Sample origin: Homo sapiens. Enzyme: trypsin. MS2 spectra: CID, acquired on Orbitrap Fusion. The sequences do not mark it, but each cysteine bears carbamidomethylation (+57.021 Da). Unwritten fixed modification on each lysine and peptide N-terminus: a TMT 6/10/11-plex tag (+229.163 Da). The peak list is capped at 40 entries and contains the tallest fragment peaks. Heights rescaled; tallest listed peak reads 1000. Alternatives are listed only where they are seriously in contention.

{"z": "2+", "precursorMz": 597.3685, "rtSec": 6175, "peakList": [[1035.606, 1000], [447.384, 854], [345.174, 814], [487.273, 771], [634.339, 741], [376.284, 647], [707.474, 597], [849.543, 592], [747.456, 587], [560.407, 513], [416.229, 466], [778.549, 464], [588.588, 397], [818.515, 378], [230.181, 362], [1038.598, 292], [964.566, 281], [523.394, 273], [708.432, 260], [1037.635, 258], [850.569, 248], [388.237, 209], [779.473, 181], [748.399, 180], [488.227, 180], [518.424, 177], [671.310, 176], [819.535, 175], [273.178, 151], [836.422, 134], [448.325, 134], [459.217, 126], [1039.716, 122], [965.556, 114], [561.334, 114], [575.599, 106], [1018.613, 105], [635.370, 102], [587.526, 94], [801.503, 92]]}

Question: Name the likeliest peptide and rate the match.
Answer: DAAFLAK
Match confidence: very high
Alternatives: none

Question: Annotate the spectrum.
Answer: {"y1": 376.28, "y3": 560.41, "y4": 707.47, "y6": 849.54, "b2": 416.23, "b3": 487.27, "b4": 634.34, "a2": 388.24}

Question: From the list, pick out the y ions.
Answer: y1, y3, y4 and y6.

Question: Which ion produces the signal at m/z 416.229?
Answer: The peak at m/z 416.229 is assigned to b2, which represents the first 2 residues (DA), charge 1+.